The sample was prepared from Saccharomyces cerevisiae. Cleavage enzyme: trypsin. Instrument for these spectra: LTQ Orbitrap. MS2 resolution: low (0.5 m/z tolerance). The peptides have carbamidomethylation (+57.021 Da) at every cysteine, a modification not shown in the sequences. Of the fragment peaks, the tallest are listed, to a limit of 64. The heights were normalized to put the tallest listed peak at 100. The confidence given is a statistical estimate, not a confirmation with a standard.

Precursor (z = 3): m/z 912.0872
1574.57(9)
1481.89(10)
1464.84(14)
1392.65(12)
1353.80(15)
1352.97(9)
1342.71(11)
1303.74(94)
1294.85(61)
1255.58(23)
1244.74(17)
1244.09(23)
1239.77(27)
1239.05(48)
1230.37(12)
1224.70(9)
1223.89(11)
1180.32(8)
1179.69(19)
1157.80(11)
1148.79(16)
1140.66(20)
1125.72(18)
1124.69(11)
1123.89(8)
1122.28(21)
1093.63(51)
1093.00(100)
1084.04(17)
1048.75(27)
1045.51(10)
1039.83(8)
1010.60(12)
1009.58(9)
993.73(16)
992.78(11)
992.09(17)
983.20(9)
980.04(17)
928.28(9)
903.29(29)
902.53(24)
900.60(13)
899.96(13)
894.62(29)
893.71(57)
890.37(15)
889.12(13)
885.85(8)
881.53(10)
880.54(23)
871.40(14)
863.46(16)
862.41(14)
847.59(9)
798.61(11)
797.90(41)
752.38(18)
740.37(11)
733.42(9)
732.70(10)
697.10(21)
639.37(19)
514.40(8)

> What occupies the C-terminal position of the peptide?
K = lysine.

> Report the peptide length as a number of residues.
23 residues long.

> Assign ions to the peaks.
639.37 y5, 752.38 y6, 880.54 y7, 993.73 y8, 1140.66 y9, 1255.58 y10, 1392.65 y11, 885.85 y15++, 980.04 y17++, 1093.00 y19++, 1157.80 y20++, 1239.05 y21++, 1303.74 y22++, 1342.71 b12, 740.37 b13++, 797.90 b14++, 871.40 b15++, 992.09 b17++, 1048.75 b18++, 1122.28 b19++, 1179.69 b20++, 1244.09 b21++, 1294.85 b22++, 1123.89 y9-NH3, 983.20 b17-H2O++, 697.10 y11++ or y18+++, 862.41 y7-H2O or b15-H2O++, 928.28 b16++ or y16-NH3++, 881.53 y7 M+1

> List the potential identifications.
1) KEYEPESTGSSFHDFLQLFDETK, very strong

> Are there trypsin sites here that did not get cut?
Missed sites: 1, after K1.